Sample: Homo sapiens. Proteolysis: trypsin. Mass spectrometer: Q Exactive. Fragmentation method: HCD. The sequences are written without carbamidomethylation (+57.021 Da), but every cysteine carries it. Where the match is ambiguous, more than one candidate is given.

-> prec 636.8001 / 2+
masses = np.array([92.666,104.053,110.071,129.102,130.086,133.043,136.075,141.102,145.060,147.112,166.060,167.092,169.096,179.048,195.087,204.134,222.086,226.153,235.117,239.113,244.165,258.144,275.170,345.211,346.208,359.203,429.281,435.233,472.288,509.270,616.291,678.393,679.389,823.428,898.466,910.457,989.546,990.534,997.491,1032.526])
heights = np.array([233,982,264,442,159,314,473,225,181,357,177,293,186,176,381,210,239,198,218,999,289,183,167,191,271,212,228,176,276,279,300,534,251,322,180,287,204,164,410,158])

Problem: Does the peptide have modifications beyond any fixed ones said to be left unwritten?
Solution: No, nothing to report.

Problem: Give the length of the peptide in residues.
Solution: Its length is 11 residues.

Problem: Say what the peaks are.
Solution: y1 +K 147.112; y2 +P 244.165; y3 +T 345.211; y6 +PHV 678.393; y8 +GY 898.466; y1-H2O 129.102; y1-NH3 130.086; y2-H2O 226.153; internal-PHVT 435.233; H immonium 110.071; C(cam) immonium 133.043; Y immonium 136.075

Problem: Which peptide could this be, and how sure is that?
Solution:
1. VDCGYPHVTPK, good

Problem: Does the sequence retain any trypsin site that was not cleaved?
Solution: There are none.

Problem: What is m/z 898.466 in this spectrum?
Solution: At m/z 898.466: y8, corresponding to the last 8 residues (GYPHVTPK), charge 1+.